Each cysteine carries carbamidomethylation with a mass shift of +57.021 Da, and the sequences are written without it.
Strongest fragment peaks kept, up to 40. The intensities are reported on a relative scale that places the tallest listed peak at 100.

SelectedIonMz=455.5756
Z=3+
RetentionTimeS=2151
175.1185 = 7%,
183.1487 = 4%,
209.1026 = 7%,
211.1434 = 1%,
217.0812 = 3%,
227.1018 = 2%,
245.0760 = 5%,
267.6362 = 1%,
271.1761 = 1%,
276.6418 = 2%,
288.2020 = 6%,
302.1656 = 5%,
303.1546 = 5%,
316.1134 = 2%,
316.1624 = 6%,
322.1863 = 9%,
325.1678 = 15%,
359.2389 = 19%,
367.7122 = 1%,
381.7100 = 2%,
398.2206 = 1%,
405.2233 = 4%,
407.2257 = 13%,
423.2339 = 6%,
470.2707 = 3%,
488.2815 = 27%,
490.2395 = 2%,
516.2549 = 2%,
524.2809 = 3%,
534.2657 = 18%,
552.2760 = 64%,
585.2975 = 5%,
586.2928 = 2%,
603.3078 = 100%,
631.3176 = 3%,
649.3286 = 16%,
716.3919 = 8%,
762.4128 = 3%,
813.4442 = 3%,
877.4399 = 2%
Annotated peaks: y1 +R (175.1185); y2 +L (288.2020); y3 +A (359.2389); y4 +E (488.2815); y5 +D (603.3078); y6 +L (716.3919); y7 +P (813.4442); y7 2+ (407.2257); b2 +AH (209.1026); b3 +L (322.1863); b4 +T (423.2339); b5 +E (552.2760); b5 2+ (276.6418); b6 +P (649.3286); b6 2+ (325.1678); b7 +L (762.4128); b7 2+ (381.7100); b8 +D (877.4399); y2-NH3 (271.1761); y4-H2O (470.2707); y5-H2O (585.2975); y7-H2O 2+ (398.2206); b4-H2O (405.2233); b5-H2O (534.2657); b5-H2O 2+ (267.6362); b6-H2O (631.3176); b6-H2O 2+ (316.1624); a5 (524.2809); internal PL-CO (183.1487); internal PL (211.1434); internal DE-CO (217.0812); internal EP (227.1018); internal DE (245.0760); internal DEA (316.1134)
Call: AHLTEPLDEALR
Probability: 99%
Modified residues: none | Calculated mass: 1363.7096 Da | Precursor error: -3.4 ppm | Share of listed intensity explained: 95% | Backbone bonds with an ion: 10 of 11 | Neutral mass: 1363.705 Da | Residues the ladder does not order: A1-H2

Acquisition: Pools of synthetic human tryptic peptides analysed by 1 h LC-MS/MS on an Orbitrap Fusion ETD with multiple fragmentation schemes (three HCD scans, or two ion trap plus two HCD scans). Conditions of this sample: run type: standard. Tandem mass spectra were obtained by HCD. The sample consists of synthetic peptides.